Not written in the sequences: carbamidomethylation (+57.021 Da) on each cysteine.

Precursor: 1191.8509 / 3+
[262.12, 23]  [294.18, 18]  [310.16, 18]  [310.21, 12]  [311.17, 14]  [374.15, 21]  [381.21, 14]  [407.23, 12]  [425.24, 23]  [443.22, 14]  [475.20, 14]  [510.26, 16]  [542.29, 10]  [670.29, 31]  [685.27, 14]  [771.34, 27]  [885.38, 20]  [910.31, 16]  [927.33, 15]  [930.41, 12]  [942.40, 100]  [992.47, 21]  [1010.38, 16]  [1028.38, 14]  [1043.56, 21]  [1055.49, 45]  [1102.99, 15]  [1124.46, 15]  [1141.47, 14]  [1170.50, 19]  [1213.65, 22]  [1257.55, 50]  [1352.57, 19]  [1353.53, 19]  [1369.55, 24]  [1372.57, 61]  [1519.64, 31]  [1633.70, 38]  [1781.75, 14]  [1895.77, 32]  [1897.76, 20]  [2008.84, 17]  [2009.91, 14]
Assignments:
* 942.40 = y8
* 1372.57 = y12
* 1257.55 = y11
* 1055.49 = y9
* 1633.70 = y14
* 1895.77 = y16
* 1519.64 = y13
* 670.29 = y5
* 771.34 = y6
* 1369.55 = b11
* 262.12 = FN internal
* 425.24 = PVID internal
* 374.15 = b3
* 885.38 = y7
* 1170.50 = y10
* 294.18 = y2
* 2008.84 = y17
* 510.26 = y4
* 910.31 = b7-NH3
* 1010.38 = b8-H2O
* 927.33 = b7
* 1124.46 = b9-NH3
* 1102.99 = y19++
* 1141.47 = b9
* 475.20 = b4
* 311.17 = NPV internal
* 443.22 = TINN internal
* 381.21 = y3
* 1028.38 = b8
Call: NMQTCEYTINNPVIDFNFDSDIGNTCESFK (near certain, 99%)
Modifications: only the fixed ones
Monoisotopic mass: 3572.5170 Da
Mass error: +3.9 ppm
Matched intensity: 77%
Precursor neutral mass: 3572.531 Da
Residues the ladder does not order: N1-Q3, C5-Y7, P12-V13, D15-F16, F29-K30

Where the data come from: The sample: organism: Plasmodium falciparum; strain: NF54; extract: streptavidin pull-down of biotinylated proteins; method: nanoLC-MS/MS Orbitrap Exploris 480 DDA positive mode. Enzyme: trypsin. The peptide ions were fragmented by HCD.